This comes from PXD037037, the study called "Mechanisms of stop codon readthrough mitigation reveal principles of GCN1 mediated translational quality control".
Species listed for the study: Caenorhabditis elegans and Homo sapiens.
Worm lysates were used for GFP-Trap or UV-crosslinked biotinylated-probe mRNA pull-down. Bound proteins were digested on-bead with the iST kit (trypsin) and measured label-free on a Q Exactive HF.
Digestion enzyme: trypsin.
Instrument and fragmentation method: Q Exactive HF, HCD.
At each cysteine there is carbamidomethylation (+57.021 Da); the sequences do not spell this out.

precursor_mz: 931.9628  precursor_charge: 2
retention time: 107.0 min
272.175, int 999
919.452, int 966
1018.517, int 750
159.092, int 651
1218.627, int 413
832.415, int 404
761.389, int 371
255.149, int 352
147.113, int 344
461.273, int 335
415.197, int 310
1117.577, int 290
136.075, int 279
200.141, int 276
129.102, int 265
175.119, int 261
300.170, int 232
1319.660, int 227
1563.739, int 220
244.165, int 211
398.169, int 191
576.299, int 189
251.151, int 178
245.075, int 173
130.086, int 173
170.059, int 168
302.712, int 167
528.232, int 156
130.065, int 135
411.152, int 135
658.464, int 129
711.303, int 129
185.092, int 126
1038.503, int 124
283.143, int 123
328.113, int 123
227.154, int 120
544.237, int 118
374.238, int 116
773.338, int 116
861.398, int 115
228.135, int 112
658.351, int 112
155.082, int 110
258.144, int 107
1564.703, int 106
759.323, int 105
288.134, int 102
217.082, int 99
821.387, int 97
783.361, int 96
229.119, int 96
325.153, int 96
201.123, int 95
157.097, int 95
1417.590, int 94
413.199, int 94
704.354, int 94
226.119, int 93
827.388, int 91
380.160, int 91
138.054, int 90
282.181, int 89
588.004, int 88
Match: WLDETTVVSAGQDSNIK - 99%
Modified residues: none
Elemental formula: C80H127N21O30
Theoretical neutral mass: 1861.9058 Da
Explained intensity: 63%
Protein: Anaphase-promoting complex subunit 4-like WD40 domain-containing protein (aipl-1, O17939)
Location: 578-594
Observed mass: 1861.911 Da
Peak identities: 129.102 = y1-H2O, 130.086 = y1-NH3, 147.113 = y1, 159.092 = imm W, 200.141 = int(NI-CO), 201.123 = int(TV), 217.082 = int(DE-CO), 228.135 = int(NI), 229.119 = int(LD), 245.075 = int(DE), 258.144 = int(VSA), 272.175 = a2, 300.170 = b2, 374.238 = y3, 415.197 = b3, 461.273 = y4, 544.237 = b4, 576.299 = y5, 704.354 = y6, 761.389 = y7, 827.388 = b7-H2O, 832.415 = y8, 919.452 = y9, 1018.517 = y10, 1117.577 = y11, 1218.627 = y12, 1319.660 = y13, 1563.739 = y15